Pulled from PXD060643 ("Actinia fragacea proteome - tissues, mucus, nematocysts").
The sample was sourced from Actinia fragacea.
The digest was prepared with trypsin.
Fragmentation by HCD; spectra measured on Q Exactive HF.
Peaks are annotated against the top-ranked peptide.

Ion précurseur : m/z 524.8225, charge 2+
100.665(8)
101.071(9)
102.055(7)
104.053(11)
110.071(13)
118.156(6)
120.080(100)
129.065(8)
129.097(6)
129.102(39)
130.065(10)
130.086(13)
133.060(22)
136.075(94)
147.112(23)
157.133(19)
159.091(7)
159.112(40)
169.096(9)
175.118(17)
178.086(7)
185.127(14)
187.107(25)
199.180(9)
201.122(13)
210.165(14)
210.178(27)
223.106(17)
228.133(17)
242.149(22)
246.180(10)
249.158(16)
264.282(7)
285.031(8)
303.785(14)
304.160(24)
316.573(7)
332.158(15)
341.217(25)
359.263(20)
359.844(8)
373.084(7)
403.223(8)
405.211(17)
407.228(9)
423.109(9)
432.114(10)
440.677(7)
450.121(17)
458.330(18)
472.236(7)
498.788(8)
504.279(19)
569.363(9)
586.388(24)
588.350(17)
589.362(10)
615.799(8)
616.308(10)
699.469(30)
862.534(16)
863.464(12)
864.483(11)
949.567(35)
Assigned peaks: 147.112 [y1], 246.180 [y2], 359.263 [y3], 458.330 [y4], 586.388 [y5], 699.469 [y6], 862.534 [y7], 949.567 [y8], 187.107 [b2], 129.102 [y1-18], 130.086 [y1-17], 569.363 [y5-17], 169.096 [b2-18], 332.158 [b3-18], 159.112 [a2], 341.217 [internal IQV], 405.211 [internal YIQ], 504.279 [internal YIQV], 101.071 [immonium Q], 136.075 [immonium Y]
Plausible peptides:
- VSYIQVIVK: 99%
Mods: none
Molecular formula: C50H85N11O13
Monoisotopic mass: 1047.6328 Da
Error: -2.3 ppm
Backbone bonds with an ion: 8 of 8
Neutral mass: 1047.630 Da
Order taken from the database: none